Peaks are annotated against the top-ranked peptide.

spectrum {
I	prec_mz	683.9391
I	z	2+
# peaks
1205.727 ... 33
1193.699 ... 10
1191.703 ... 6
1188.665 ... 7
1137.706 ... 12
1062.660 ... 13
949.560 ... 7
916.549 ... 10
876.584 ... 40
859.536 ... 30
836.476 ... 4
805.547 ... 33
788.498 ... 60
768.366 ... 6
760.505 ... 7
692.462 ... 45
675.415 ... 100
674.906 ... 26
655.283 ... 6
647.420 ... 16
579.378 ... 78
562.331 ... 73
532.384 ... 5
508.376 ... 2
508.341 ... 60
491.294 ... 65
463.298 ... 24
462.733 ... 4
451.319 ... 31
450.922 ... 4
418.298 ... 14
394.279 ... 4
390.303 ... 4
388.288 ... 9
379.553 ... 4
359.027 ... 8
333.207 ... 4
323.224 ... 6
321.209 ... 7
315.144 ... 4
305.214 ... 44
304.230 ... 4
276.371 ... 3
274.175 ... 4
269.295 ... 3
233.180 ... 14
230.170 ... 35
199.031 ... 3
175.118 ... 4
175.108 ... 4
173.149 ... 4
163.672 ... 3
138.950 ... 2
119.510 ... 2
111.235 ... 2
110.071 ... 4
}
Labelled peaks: y1 +K[TMTpro] at 451.32 | y2 +G at 508.34 | y3 +A at 579.38 | y4 +I at 692.46 | y5 +L at 805.55 | y6 +A at 876.58 | b1 +[TMTpro]-W at 491.29 | b2 +A at 562.33 | b3 +L at 675.42 | b4 +I at 788.50 | b5 +A at 859.54 | b6 +G at 916.55 | a1 at 463.30 | a3 at 647.42 | a4 at 760.51 | tag ion at 305.21
Suggested sequence: [TMTpro]-WALIAGK[TMTpro], probability 0.99
Formula: C53[13C]14H109N11[15N]4O14; Monoisotopic mass: 1365.8630 Da; Precursor error: +0.5 ppm; Intensity explained: 70%; Bond coverage: 6 of 6; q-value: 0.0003; Species: Mus musculus; Neutral mass: 1365.864 Da; Order taken from the database: none

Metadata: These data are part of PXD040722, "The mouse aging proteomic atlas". The biological source of the sample is Mus musculus. Recorded for this sample: strain: C57BL/6J; genotype: wild type; mixed in run: ages 6, 15, 24 and 30 months. The peptides result from digestion with trypsin. Data acquired on Orbitrap Fusion Lumos.